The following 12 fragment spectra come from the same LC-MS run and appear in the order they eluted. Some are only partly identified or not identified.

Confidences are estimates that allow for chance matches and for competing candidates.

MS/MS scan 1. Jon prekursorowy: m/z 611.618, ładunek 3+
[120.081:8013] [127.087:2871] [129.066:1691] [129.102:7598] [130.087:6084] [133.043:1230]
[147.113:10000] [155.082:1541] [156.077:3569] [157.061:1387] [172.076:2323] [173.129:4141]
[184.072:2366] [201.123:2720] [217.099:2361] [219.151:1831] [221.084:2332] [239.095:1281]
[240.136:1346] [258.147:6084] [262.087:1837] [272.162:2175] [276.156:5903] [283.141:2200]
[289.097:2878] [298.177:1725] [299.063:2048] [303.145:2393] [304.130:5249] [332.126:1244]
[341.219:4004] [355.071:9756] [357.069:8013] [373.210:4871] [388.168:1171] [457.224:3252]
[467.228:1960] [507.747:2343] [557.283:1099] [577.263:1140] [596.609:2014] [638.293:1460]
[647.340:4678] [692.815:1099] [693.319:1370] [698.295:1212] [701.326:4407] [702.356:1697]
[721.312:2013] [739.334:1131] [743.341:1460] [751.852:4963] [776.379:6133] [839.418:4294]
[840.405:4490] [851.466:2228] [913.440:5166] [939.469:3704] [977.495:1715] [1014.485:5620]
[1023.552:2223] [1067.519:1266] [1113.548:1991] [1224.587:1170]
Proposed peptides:
* NS[Dehydrated]FTC[Carbamidomethyl]QVTHEGNTVEK, probability 0.85
Explained intensity: 57%
Fragment assignments: 147.113 = y1; 120.081 = imm F; 129.102 = y1-H2O; 776.379 = y7; 130.087 = y1-NH3; 258.147 = y2-H2O; 276.156 = y2; 1014.485 = y9; 913.440 = y8; 751.852 = y13++; 647.340 = y6; 701.326 = y12++; 173.129 = internal VT-CO; 156.077 = a2; 457.224 = y8++; 289.097 = internal C[Carbamidomethyl]Q; 201.123 = internal VT; 303.145 = a3; 184.072 = b2; 217.099 = internal S[Dehydrated]F; 507.747 = y9++; 1113.548 = y10; 467.228 = internal VTHE; 262.087 = internal TC[Carbamidomethyl]; 743.341 = y13-NH3++; 693.319 = y12-NH3++ isotope; 133.043 = imm C(cam); 388.168 = internal C[Carbamidomethyl]QV; 1224.587 = y11-NH3; 692.815 = y12-NH3++; 557.283 = y10++

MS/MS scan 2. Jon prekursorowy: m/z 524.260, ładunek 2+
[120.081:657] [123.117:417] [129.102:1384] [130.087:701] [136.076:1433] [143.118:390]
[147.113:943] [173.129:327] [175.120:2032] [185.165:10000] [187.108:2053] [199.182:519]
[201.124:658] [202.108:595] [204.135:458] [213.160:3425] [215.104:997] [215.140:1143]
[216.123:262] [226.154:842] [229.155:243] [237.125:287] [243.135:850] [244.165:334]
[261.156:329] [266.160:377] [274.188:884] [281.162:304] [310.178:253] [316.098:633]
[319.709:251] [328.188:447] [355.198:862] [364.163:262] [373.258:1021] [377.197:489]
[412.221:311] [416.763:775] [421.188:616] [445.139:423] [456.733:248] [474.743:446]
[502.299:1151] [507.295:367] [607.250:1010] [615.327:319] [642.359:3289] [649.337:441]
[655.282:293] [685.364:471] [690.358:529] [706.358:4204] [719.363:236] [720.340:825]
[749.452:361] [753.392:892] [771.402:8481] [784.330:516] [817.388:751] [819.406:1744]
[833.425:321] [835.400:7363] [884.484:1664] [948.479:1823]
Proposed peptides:
* DVIIAD[Carbamidomethyl]C[Carbamidomethyl]GK, probability 0.35
Fragment assignments: 187.108 = a2; 129.102 = y1-H2O; 607.250 = y5; 215.104 = b2; 147.113 = y1; 720.340 = y6; 130.087 = y1-NH3; 204.135 = y2; 328.188 = b3; 833.425 = y7; 364.163 = y3; 310.178 = b3-H2O

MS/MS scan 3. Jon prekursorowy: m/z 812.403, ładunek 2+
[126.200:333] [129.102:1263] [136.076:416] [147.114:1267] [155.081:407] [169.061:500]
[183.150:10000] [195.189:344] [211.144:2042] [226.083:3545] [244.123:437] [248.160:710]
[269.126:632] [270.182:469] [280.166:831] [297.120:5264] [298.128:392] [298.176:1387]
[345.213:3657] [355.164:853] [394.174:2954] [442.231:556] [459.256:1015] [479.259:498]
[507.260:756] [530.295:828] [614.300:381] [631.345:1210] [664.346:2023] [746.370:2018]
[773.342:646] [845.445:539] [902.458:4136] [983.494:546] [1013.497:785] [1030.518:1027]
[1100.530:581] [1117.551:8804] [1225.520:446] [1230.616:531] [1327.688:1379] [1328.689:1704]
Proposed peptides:
* AN[Ammonia-loss]GAPISQGVDTANPTK, probability 0.75
Fragment assignments: 183.150 = internal PI-CO; 1117.551 = y11; 297.120 = b4; 902.458 = y9; 345.213 = y3; 226.083 = b3; 394.174 = b5; 211.144 = internal PI; 664.346 = y13++; 746.370 = y7; 1328.689 = y13 isotope; 298.176 = internal PIS; 1327.688 = y13; 147.114 = y1; 129.102 = y1-H2O; 631.345 = y6; 1030.518 = y10; 459.256 = y4; 280.166 = internal PIS-H2O; 530.295 = y5; 1013.497 = y10-NH3; 507.260 = b6; 248.160 = y2; 269.126 = a4; 1100.530 = y11-NH3; 442.231 = y4-NH3; 845.445 = y8; 169.061 = b2; 479.259 = a6

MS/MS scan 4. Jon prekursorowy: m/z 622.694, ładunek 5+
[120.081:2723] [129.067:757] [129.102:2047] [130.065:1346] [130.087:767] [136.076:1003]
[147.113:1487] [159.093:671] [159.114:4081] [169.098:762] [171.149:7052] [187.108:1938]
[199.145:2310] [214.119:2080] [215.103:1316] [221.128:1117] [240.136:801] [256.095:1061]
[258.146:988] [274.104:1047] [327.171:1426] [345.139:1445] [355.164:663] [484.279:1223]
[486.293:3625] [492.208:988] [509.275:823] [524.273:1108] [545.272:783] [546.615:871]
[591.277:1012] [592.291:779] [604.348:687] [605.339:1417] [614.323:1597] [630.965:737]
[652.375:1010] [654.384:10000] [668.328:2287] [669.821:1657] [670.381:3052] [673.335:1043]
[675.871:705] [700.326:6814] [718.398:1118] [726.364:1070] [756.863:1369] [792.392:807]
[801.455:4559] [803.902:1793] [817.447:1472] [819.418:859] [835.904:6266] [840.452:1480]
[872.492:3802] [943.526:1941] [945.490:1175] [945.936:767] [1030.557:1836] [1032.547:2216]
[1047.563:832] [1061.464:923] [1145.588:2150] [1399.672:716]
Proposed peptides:
* KETWQQGNTFTC[Trioxidation]SVLHEGLHNHHTEK, probability 0.35
Fragment assignments: 120.081 = imm F; 129.102 = y1-H2O; 669.821 = y11++; 147.113 = y1; 726.364 = y12++; 673.335 = b5; 258.146 = b2; 546.615 = y14+++; 819.418 = y14++; 240.136 = b2-H2O; 545.272 = b4; 592.291 = y10-H2O++; 130.087 = y1-NH3; 945.936 = b16-H2O++; 159.093 = imm W

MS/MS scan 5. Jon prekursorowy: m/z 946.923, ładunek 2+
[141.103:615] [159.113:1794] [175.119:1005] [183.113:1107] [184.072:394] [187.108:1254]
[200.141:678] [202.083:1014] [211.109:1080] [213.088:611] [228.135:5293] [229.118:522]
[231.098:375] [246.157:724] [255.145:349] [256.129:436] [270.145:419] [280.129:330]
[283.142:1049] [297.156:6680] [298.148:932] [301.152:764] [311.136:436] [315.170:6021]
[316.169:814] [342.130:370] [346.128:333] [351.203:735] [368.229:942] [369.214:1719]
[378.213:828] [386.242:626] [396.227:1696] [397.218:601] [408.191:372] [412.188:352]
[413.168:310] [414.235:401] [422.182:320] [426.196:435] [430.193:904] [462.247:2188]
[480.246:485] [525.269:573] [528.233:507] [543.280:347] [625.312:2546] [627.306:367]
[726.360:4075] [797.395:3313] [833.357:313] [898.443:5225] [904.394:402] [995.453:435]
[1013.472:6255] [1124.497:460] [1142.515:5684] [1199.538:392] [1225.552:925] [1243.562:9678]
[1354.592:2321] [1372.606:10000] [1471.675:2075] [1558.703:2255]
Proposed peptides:
* LNSVT[Formyl]TEDTATYYC[Carbamidomethyl]AR, probability 0.30
Fragment assignments: 297.156 = b3-H2O; 315.170 = b3; 228.135 = b2; 396.227 = b4-H2O; 211.109 = b2-NH3; 283.142 = internal NSV-H2O; 175.119 = y1; 430.193 = internal NSVT[Formyl]; 301.152 = internal NSV; 246.157 = y2; 200.141 = a2; 386.242 = a4; 525.269 = b5-H2O; 904.394 = y7; 414.235 = b4; 627.306 = b6-NH3; 543.280 = b5; 346.128 = internal TED; 833.357 = y6

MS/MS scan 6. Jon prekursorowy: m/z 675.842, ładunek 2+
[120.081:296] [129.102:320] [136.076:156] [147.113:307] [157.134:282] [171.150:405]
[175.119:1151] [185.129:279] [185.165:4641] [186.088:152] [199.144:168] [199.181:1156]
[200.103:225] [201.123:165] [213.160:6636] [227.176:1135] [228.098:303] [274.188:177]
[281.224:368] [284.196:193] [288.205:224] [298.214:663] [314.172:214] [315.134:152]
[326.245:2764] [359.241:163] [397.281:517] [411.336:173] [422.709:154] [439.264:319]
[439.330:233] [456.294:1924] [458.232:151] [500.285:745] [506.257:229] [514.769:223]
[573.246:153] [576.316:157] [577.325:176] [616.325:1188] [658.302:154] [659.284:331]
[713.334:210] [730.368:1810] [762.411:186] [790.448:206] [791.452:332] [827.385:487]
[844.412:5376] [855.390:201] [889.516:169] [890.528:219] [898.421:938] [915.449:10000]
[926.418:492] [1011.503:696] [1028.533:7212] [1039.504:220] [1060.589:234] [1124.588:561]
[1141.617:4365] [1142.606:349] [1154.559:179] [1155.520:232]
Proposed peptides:
* [Delta:H(2)C(2)]-SNSM[Oxidation]VTLGC[Carbamidomethyl]LVK, probability 0.40
Fragment assignments: 129.102 = y1-H2O; 147.113 = y1; 228.098 = b2; 200.103 = a2; 790.448 = y7; 889.516 = y8; 576.316 = y5; 315.134 = b3

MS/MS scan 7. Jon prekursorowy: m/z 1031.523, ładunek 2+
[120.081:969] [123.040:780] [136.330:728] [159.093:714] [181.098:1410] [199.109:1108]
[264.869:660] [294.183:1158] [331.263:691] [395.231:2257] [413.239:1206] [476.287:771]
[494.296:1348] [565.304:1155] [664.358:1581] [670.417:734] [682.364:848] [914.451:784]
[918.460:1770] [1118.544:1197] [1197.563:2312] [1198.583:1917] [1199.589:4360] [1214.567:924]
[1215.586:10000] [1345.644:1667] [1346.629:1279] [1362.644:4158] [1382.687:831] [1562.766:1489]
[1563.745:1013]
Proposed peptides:
* STPTLTVFPP[Oxidation]STEELQGNK, probability 0.30
* STPTLTVFP[Oxidation]PSTEELQGNK, probability 0.05
Fragment assignments (top candidate): 1215.586 = y11; 1362.644 = y12; 1197.563 = y11-H2O; 918.460 = y8; 1345.644 = y12-NH3; 1562.766 = y14; 181.098 = internal TP-H2O; 413.239 = internal TPTL; 1118.544 = y10; 199.109 = internal TP; 120.081 = imm F; 682.364 = b7-H2O

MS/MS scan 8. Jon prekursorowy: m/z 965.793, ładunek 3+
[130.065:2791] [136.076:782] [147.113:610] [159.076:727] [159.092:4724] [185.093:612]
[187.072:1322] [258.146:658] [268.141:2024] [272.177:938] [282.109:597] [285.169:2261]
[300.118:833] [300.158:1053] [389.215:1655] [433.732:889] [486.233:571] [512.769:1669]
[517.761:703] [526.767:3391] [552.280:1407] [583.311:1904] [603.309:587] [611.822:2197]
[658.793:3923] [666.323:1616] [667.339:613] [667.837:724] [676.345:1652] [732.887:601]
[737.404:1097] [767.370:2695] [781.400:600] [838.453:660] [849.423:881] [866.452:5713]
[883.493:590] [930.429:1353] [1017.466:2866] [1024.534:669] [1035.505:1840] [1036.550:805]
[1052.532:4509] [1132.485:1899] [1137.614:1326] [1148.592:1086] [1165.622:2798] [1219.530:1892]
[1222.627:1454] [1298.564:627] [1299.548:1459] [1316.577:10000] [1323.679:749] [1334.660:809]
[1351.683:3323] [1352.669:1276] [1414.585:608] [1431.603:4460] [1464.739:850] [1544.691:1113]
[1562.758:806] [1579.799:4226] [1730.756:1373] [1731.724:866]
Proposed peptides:
* QRPGQGLEWIGEINPNDGRSNYNEK, carrying an aluminium ion in place of three protons (+23.958 Da) at an undetermined site, probability 0.40
Fragment assignments: 866.452 = b8; 159.092 = imm W; 1052.532 = b9; 1431.603 = y12; 526.767 = b9++; 1351.683 = b12; 1165.622 = b10; 285.169 = b2; 611.822 = b11++; 268.141 = b2-NH3; 583.311 = b10++; 1035.505 = b9-NH3; 676.345 = b12++; 1299.548 = y11-H2O; 1222.627 = b11; 1730.756 = y15; 187.072 = internal GE; 1544.691 = y13; 737.404 = b7; 1148.592 = b10-NH3; 300.158 = internal GLE; 433.732 = b8++; 849.423 = b8-NH3; 1464.739 = b13; 300.118 = y2; 1334.660 = b12-NH3; 136.076 = imm Y; 1323.679 = a12; 159.076 = internal GE-CO; 667.837 = b12-NH3++; 517.761 = b9-H2O++; 1024.534 = a9; 838.453 = a8; 667.339 = b12-H2O++; 147.113 = y1; 732.887 = b13++; 781.400 = b14-NH3++; 603.309 = b11-NH3++; 486.233 = internal GLEW

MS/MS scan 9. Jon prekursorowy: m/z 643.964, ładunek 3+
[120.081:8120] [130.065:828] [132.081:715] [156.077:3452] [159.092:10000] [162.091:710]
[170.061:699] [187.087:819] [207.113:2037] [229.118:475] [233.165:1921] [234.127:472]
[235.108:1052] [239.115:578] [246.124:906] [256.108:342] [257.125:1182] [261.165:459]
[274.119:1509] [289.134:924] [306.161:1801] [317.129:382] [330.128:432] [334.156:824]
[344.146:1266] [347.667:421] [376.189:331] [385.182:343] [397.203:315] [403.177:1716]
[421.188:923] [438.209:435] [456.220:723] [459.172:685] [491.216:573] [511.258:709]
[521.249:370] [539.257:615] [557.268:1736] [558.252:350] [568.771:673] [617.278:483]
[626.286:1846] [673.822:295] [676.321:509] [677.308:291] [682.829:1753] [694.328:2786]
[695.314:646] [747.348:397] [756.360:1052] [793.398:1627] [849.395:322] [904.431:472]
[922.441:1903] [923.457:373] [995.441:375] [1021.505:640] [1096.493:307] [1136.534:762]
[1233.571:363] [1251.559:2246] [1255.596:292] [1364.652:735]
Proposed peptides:
* WYKDGM[Oxidation]EVHEGDKYR at M+1, probability 0.60
* SSPTPAPTC[Carbamidomethyl]SSTSTTTSLF, probability 0.05
Fragment assignments (top candidate): 159.092 = imm W; 904.431 = y7; 558.252 = y9-NH3++

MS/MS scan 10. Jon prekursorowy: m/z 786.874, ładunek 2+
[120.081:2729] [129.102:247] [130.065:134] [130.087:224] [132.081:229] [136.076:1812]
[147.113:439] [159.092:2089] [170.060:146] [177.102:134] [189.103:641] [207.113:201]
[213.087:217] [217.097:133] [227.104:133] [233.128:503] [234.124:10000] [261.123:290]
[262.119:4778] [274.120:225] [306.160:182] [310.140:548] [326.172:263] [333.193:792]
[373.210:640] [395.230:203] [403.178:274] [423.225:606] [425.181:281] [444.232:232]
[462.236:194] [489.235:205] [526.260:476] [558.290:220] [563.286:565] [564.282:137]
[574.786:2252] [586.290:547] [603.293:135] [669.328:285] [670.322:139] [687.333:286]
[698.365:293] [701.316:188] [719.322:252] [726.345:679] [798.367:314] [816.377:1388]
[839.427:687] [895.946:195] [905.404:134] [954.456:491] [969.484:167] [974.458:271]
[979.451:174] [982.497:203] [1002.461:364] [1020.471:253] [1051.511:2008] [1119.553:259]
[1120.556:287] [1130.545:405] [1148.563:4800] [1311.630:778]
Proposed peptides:
* [Carbamidomethyl]-GFYPPDIYTEWK, probability 0.70
Fragment assignments: 234.124 = a2; 1148.563 = y9; 262.119 = b2; 120.081 = imm F; 574.786 = y9++; 159.092 = imm W; 1051.511 = y8; 136.076 = imm Y; 333.193 = y2; 1311.630 = y10; 839.427 = y6; 726.345 = y5; 423.225 = internal PPDI; 563.286 = y4; 310.140 = internal PPD; 586.290 = internal PPDIY; 233.128 = internal YP-CO; 954.456 = y7; 526.260 = y8++; 147.113 = y1; 1130.545 = y9-H2O; 261.123 = internal YP; 687.333 = internal PPDIYT; 425.181 = b3; 326.172 = internal PDI; 719.322 = internal PDIYTE; 129.102 = y1-H2O; 130.087 = y1-NH3; 213.087 = internal PD; 489.235 = internal PDIY; 462.236 = y3

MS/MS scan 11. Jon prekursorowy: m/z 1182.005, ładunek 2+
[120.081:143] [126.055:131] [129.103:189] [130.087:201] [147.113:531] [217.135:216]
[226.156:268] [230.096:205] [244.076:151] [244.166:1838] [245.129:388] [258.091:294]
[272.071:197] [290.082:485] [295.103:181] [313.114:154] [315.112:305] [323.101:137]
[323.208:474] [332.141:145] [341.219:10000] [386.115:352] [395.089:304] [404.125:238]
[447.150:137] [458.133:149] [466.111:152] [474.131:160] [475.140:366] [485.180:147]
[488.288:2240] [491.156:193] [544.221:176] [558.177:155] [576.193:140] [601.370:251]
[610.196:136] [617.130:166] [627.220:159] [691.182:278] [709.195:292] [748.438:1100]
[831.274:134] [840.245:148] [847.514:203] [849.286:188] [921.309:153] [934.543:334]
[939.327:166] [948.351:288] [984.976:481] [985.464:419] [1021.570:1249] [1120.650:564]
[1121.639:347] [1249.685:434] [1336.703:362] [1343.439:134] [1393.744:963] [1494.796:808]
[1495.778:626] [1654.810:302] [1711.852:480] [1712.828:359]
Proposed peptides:
* EC[Trioxidation]NPC[Carbamidomethyl]GC[Carbamidomethyl]TGSEVSSVFIFPPK, probability 0.85
Explained intensity: 79%
Fragment assignments: 341.219 = y3; 488.288 = y4; 244.166 = y2; 1021.570 = y9; 748.438 = y6; 1393.744 = y13; 1494.796 = y14; 1120.650 = y10; 147.113 = y1; 984.976 = y18++; 1711.852 = y16; 323.208 = y3-H2O; 1249.685 = y11; 245.129 = internal FP; 1336.703 = y12; 934.543 = y8; 315.112 = internal PC[Carbamidomethyl]G; 395.089 = b3; 1654.810 = y15; 258.091 = internal PC[Carbamidomethyl]; 709.195 = b6; 691.182 = b6-H2O; 226.156 = y2-H2O; 601.370 = y5; 217.135 = internal FP-CO; 230.096 = internal PC[Carbamidomethyl]-CO; 847.514 = y7; 130.087 = y1-NH3; 129.103 = y1-H2O; 474.131 = b4-H2O; 120.081 = imm F; 576.193 = internal PC[Carbamidomethyl]GC[Carbamidomethyl]T

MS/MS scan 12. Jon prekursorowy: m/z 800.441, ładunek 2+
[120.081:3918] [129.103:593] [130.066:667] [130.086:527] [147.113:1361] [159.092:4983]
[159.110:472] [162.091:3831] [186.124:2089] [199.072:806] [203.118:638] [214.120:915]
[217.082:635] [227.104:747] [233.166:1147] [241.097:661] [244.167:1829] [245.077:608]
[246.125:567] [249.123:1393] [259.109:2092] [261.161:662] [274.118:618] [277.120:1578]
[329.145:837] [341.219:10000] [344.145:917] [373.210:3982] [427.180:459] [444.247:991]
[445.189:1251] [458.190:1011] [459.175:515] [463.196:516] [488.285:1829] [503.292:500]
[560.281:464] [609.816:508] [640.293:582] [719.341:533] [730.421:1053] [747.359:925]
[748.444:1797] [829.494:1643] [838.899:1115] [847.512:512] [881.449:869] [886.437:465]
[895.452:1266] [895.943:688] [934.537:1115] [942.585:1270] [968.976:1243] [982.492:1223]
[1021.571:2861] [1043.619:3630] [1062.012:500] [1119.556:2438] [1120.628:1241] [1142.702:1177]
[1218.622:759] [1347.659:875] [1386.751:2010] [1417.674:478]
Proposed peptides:
* [Carbamidomethyl]-GVDEVTIVNILTNR, probability 0.65
Fragment assignments: 1043.619 = y9; 186.124 = a2; 1386.751 = y12; 829.494 = y7; 942.585 = y8; 1142.702 = y10; 730.421 = y6; 458.190 = b4; 214.120 = b2; 329.145 = b3; 640.293 = b6-H2O; 503.292 = y4

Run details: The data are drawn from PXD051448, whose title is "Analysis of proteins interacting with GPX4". Origin (species): Homo sapiens. The sample: strain: HEK293T; material: cell lysate; genotype: overexpression of Flag-GPX4; extract: anti-Flag immunoprecipitation. Proteins were proteolysed with trypsin. Fragmentation: HCD; instrument: LTQ Orbitrap.